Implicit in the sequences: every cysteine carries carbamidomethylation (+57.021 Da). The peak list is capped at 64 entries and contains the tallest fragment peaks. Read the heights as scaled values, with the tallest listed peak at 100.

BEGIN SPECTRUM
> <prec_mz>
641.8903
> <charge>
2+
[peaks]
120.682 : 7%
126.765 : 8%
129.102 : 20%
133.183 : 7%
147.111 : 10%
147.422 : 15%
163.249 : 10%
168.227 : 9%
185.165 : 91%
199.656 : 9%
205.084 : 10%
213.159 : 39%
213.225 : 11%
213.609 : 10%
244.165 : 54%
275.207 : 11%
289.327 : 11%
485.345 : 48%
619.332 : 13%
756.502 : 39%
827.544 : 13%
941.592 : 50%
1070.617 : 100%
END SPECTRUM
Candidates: {"VIENALGTPIKK": "99%"}
Elemental formula: C58H103N15O17
Calculated monoisotopic mass: 1281.7656 Da
Matched intensity: 71%
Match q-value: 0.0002
Neutral mass: 1281.766 Da
Peaks accounted for:
y10: 1070.617
a2: 185.165
y9: 941.592
y4: 485.345
b2: 213.159
y7: 756.502
y1-H2O: 129.102
y8: 827.544
y2: 275.207
y1: 147.111

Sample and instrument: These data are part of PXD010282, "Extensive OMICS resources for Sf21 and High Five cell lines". The study's record names Spodoptera frugiperda and Trichoplusia ni. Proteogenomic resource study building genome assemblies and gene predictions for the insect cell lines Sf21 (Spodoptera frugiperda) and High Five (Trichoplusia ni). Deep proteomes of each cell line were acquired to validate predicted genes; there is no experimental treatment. Sample conditions: strain: High Five; material: cells; extract: tryptic peptides, high pH reversed-phase prefractionated; method: MaxQuant Andromeda peak list, HCD FTMS. Proteolysis: trypsin. Fragment peaks have been charge-reduced to 1+ wherever their charge could be determined.